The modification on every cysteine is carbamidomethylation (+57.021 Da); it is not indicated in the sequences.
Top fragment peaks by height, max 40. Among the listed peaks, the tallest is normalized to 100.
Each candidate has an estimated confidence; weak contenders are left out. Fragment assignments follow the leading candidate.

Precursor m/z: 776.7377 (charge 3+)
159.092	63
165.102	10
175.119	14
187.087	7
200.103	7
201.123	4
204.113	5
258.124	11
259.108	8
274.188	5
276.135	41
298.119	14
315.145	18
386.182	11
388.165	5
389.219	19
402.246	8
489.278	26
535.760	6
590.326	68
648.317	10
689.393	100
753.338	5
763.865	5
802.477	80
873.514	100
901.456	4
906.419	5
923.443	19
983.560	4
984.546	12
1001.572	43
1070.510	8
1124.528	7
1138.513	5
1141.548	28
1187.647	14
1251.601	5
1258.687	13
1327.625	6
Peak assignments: 175.12 = y1, 274.19 = y2, 402.25 = y3, 489.28 = y4, 590.33 = y5, 689.39 = y6, 802.48 = y7, 873.51 = y8, 1001.57 = y9, 1187.65 = y10, 1258.69 = y11, 276.14 = b2, 389.22 = b3, 648.32 = b5, 923.44 = b7, 1070.51 = b8, 1141.55 = b9, 1327.63 = b10, 983.56 = y9-H2O, 984.55 = y9-NH3, 258.12 = b2-H2O, 259.11 = b2-NH3, 906.42 = b7-NH3, 1124.53 = b9-NH3, 200.10 = internal-QA, 201.12 = internal-VT, 315.15 = internal-WQ, 386.18 = internal-AWQ, 388.17 = internal-MQQ, 159.09 = immonium W
Ranking:
1. FQIMQQFFAWQAIVTSQVR, 99%
Mods: none
Formula: C109H162N28O27S
Monoisotopic mass: 2327.1885 Da
Mass error: +1.2 ppm
Matched intensity: 92%
Protein match: Dynein heavy chain, cytoplasmic (Dhc64C, P37276)
Protein positions: 974-992
Taxon: Drosophila melanogaster
Observed mass: 2327.191 Da
Residues whose order the peaks leave open: F1-Q2, M4-Q5, Q6-F7

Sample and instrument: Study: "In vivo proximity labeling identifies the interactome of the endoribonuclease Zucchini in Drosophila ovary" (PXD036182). Source organism: Drosophila melanogaster. Experimental condition: material: ovary; genotype: transgenic Zucchini-TurboID; treatment: bait: Zucchini-TurboID; extract: streptavidin-enriched biotinylated peptides. Proteins were subjected to digestion with trypsin. MS/MS on Orbitrap Eclipse, fragmentation by HCD.